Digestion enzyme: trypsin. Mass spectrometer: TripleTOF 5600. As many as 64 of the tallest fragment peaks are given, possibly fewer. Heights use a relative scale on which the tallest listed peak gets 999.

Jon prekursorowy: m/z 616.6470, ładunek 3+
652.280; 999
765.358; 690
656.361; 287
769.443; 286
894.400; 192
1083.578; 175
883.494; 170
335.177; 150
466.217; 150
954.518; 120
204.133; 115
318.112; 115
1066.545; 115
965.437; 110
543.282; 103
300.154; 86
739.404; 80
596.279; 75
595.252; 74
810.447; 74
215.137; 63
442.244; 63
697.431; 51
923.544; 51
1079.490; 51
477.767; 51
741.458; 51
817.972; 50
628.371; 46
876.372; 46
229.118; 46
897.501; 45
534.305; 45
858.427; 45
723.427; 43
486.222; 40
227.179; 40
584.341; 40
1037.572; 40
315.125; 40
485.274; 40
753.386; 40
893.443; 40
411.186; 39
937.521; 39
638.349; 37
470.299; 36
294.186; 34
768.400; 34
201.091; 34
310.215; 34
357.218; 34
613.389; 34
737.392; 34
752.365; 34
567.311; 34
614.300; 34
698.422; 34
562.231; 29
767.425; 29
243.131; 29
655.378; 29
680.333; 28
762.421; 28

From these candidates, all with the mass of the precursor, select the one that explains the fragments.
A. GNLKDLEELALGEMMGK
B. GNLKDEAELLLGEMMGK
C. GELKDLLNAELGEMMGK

C fits best. In terms of matched b and y ions, the counts are 7 for A, 7 for B and 18 for C.

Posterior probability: 0.99
Labelled peaks:
ion	m/z
y6	652.280
y7	765.358
b6	656.361
b7	769.443
y8	894.400
b10	1083.578
b8	883.494
y3	335.177
y4	466.217
b9	954.518
y2	204.133
internal GEM	318.112
b10-17	1066.545
y9	965.437
b5	543.282
b3	300.154
y5	595.252
internal EL-28	215.137
b8^2+	442.244
y10	1079.490
b9^2+	477.767
internal DL	229.118
b6-18	638.349
internal LKDL	470.299
internal EL	243.131